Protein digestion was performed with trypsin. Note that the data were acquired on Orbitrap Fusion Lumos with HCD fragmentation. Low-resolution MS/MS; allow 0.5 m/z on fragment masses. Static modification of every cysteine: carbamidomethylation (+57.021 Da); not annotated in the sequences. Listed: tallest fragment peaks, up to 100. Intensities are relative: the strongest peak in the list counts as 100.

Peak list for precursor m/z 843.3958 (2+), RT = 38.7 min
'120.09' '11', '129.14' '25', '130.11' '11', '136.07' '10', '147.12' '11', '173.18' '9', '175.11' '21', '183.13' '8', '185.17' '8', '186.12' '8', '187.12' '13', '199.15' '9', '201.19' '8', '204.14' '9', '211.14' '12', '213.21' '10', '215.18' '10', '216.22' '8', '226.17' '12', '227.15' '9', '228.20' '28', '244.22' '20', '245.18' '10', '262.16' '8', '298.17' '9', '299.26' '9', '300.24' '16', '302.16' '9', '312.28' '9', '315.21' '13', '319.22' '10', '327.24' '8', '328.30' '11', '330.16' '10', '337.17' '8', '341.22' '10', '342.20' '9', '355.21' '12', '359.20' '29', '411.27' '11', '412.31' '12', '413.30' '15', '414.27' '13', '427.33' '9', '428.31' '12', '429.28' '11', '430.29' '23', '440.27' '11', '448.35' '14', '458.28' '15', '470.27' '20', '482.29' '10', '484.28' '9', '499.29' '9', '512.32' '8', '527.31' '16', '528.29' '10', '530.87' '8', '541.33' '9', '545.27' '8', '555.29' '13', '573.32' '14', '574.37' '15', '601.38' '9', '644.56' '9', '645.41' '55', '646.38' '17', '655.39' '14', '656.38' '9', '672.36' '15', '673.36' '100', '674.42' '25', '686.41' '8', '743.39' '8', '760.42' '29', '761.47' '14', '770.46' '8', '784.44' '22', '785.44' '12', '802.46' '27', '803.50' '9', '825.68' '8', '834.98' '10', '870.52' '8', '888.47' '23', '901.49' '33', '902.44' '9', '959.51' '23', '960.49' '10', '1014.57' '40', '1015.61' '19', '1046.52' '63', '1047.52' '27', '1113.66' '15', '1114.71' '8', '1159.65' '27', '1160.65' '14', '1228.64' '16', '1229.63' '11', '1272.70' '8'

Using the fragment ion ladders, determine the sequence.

The precursor's neutral mass is 1684.777 Da, given m/z 843.3958 and charge 2+.

From a start of water plus a proton (19.018), the y ions read from the C-terminal end:
y1 147.12: +128.10 = K/Q
y2 204.14: +57.02 = G
y3 319.22: +115.08 = D
y4 448.35: +129.13 = E
y6 673.36: +225.01 = a gap (could be K/Q + P, in either order)
y7 802.46: +129.10 = E
y8 901.49: +99.03 = V
y9 1014.57: +113.08 = L/I
y10 1113.66: +99.09 = V
y11 1228.64: +114.98 = D
From: last y ion; to: whole peptide (MH+); difference: 457.14 = unidentified residues

Start at 1.007 (a proton) and follow the b series from the N-terminus:
b(n) 244.22: +243.21 = a gap (could be D + K/Q, or E + N, or G + W, or R + S, in either order)
b(n) 359.20: +114.98 = D
b(n) 458.28: +99.08 = V
b(n) 573.32: +115.04 = D
b(n) 672.36: +99.04 = V

Reading, N- to C-terminus: <gap 243.21>DVDVLVE<gap 225.01>EDG(K/Q) (unresolved stretches are given as masses). Any L could be I.

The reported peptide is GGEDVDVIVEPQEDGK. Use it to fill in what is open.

243.21: GGE, 243.086 by calculation
225.01: PQ, 225.111 by calculation
Total: 1684.779 Da calculated, 1684.777 Da from the precursor.

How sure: 99%
Identified fragments:
y1-H2O: 129.14
y1: 147.12
y2: 204.14
b3-H2O: 226.17
b3: 244.22
y3-NH3: 302.16
y3: 319.22
b4-H2O: 341.22
b4: 359.20
a5 or y4-H2O: 430.29
b5-H2O: 440.27
y4: 448.35
b5: 458.28
a6: 545.27
b6-H2O: 555.29
b6: 573.32
y6-H2O or y12-H2O 2+: 655.39
b7: 672.36
y6: 673.36
y6 iso1: 674.42
y7-H2O: 784.44
y7: 802.46
y7 iso1: 803.50
y8: 901.49
y8 iso1: 902.44
y9: 1014.57
y9 iso1: 1015.61
y10: 1113.66
y10 iso1: 1114.71
y11: 1228.64
y11 iso1: 1229.63